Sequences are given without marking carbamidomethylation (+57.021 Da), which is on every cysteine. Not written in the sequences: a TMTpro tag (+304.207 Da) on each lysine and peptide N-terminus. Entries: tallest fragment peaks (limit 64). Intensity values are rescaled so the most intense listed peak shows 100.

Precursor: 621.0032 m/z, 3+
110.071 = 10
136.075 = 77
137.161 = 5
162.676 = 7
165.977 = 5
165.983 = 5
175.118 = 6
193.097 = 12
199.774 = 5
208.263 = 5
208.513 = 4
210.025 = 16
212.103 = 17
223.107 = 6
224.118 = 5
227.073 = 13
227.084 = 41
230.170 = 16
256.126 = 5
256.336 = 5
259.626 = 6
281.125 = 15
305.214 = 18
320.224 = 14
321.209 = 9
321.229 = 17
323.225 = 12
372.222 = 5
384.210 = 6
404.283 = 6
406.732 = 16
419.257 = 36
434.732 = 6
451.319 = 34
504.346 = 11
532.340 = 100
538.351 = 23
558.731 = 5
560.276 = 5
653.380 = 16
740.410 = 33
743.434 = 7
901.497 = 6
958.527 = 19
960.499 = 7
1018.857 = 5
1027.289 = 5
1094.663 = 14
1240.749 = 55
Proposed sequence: NLPNSAGYSDSK (near certain)
Modifications: only the fixed ones
Calculated mass: 1859.9874 Da
Precursor error: +0.2 ppm
Backbone bonds with an ion: 9 of 11
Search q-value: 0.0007
Observed mass: 1859.988 Da
Residues the ladder does not order: P3-N4, S5-A6
Marked peaks:
532.340  b2
136.075  imm. Y
419.257  b1
451.319  y1
740.410  y4
538.351  y2
958.527  b7
305.214  intact tag
212.103  int(PN)
653.380  y3
504.346  a2
743.434  b4
960.499  y6
901.497  b6

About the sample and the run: Peptides were generated by digestion with trypsin. Mass spectrometer: Orbitrap Exploris 480. Fragment peaks have been charge-reduced to 1+ wherever their charge could be determined.